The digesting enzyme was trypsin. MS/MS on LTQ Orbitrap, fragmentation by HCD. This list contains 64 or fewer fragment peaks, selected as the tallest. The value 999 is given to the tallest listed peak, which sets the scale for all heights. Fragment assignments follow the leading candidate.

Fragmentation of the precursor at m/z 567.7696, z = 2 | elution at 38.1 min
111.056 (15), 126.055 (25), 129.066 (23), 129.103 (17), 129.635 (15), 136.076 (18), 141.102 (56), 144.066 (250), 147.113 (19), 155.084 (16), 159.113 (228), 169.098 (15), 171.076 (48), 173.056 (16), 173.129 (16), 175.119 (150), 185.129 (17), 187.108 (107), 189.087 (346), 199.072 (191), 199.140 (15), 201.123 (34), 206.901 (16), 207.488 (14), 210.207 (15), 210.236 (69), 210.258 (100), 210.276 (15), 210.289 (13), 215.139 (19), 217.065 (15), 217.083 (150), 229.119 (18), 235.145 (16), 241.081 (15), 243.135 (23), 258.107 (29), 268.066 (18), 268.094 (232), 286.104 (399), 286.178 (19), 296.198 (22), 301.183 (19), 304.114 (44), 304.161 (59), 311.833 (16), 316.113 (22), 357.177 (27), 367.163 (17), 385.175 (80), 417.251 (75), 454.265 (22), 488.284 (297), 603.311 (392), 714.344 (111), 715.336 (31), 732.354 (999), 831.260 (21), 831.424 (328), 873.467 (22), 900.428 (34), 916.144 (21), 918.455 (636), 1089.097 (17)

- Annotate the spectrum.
  175.119 (y1 +R), 304.161 (y2 +E), 417.251 (y3 +L), 488.284 (y4 +A), 603.311 (y5 +D), 732.354 (y6 +E), 831.424 (y7 +V), 918.455 (y8 +S), 217.083 (b2 +DT), 304.114 (b3 +S), 714.344 (y6-H2O), 199.072 (b2-H2O), 286.104 (b3-H2O), 385.175 (b4-H2O), 189.087 (a2), 159.113 (internal SV-CO), 169.098 (internal SV-H2O), 185.129 (internal AL), 187.108 (internal SV), 201.123 (internal VE-CO), 215.139 (internal LE-CO), 229.119 (internal VE), 243.135 (internal LE), 316.113 (internal EDA)

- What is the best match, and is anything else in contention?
  DTSVEDALER
Est. probability: 0.99

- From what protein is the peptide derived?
  Large ribosomal subunit protein uL24m (MRPL24, Q96A35), residues 176 to 185.

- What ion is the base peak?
  You are looking at y6 at m/z 732.354, which corresponds to the last 6 residues (EDALER), charge 1+.

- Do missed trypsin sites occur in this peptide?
  Missed cleavages: none.